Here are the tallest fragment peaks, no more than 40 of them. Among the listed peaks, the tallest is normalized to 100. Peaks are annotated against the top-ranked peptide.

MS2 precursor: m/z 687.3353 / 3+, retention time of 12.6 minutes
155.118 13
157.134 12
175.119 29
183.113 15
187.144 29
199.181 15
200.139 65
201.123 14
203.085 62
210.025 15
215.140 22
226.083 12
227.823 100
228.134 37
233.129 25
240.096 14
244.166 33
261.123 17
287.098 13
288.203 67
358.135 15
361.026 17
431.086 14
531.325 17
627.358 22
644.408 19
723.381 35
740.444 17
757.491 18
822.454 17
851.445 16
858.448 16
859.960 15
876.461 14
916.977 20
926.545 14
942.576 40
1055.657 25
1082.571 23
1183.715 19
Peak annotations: y2 +PK at 244.166; y7 at 723.381; y8 +V at 822.454; y10 +PY at 1082.571
Interpretation: [-17.0265]-QKYDNQFAPYVGFGFAPK (low)

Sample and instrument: Digestion: trypsin. The peptides were measured on Orbitrap Exploris 240.